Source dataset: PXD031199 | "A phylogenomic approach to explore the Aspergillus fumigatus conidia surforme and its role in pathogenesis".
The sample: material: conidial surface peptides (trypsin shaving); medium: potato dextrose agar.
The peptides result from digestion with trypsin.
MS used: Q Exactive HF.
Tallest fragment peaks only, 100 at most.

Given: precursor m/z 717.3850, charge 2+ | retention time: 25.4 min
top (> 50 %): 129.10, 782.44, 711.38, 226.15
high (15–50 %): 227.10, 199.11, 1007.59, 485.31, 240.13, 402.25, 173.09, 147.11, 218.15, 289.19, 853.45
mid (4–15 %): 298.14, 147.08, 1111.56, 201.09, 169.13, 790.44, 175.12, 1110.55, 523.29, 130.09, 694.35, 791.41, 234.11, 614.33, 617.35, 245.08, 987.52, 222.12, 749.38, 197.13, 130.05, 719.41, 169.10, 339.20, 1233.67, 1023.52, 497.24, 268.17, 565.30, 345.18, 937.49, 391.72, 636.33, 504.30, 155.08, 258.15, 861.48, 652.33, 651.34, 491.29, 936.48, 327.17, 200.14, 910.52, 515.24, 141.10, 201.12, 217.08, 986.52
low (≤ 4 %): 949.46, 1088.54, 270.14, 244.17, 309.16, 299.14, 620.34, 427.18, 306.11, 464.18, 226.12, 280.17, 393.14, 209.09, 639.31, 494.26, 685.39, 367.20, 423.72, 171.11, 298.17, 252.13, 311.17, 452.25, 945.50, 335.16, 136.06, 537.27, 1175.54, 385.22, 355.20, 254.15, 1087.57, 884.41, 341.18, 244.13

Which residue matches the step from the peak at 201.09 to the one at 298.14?
Gap 97.05: proline (P), residue mass 97.05.

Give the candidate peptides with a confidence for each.
AEPEPKPAEPVAAK - very strong, 99%

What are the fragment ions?
129.10 y1-H2O | 782.44 y8 | 1007.59 y10 | 485.31 y5 | 173.09 a2 | 147.11 y1 | 218.15 y2 | 289.19 y3 | 298.14 b3 | 201.09 b2 | 523.29 int. PKPAE | 130.09 y1-NH3 | 617.35 y12(2+) | 749.38 b7 | 339.20 int. PVAA | 1233.67 y12 | 268.17 int. PVA | 565.30 int. PAEPVA | 391.72 y8(2+) | 504.30 y10(2+) | 652.33 b6 | 200.14 y2-H2O | 515.24 b10-NH3(2+) | 201.12 y2-NH3 | 949.46 b9 | 270.14 a3 | 620.34 int. PEPKPA | 427.18 b4 | 494.26 int. PAEPV | 685.39 y7 | 452.25 int. PEPK | 355.20 int. EPK

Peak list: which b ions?
b2, b3, b4, b6, b7 and b9.

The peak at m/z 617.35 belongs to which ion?
The ion observed at m/z 617.35 is y12(2+). It represents the last 12 residues (PEPKPAEPVAAK), charge 2+.